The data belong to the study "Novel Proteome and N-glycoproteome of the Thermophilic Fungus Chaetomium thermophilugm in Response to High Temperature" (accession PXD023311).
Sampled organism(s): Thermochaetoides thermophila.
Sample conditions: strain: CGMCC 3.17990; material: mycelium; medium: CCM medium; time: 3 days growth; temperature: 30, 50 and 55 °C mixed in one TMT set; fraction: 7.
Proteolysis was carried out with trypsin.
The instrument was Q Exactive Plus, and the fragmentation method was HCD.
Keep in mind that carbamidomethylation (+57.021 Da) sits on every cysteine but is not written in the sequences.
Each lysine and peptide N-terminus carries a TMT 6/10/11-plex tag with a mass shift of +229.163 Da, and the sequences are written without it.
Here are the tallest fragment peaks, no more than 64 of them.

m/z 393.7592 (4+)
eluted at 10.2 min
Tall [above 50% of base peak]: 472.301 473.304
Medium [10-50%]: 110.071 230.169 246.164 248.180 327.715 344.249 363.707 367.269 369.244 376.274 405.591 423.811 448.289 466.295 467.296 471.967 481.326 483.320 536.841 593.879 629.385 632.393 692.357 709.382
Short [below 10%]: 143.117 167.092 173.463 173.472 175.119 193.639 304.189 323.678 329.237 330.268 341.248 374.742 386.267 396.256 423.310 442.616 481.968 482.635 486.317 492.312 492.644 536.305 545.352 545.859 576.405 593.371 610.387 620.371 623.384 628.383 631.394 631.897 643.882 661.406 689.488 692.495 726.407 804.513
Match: RPQDLKK (firm, 99%)
PTMs: only the fixed ones; Theoretical neutral mass: 1571.0127 Da; Cleavages seen: 6 of 6; Organism: Chaetomium thermophilum; Neutral mass: 1571.008 Da
Fragment assignments:
ion	m/z
y_1+ +K	376.274
y_2++ +K	367.269
y_3++ +L	423.811
y_4++ +D	481.326
y_5++ +Q	545.352
y_6++ +P	593.879
y_6+++	396.256
b_1+ +R	386.267
b_1++	193.639
b_2+ +P	483.320
b_4+ +QD	726.407
b_4++	363.707
y_5-NH3++	536.841
b_2-NH3+	466.295
b_3-H2O+	593.371
b_4-NH3+	709.382
cleaved tag	230.169
y_5++ M+1	545.859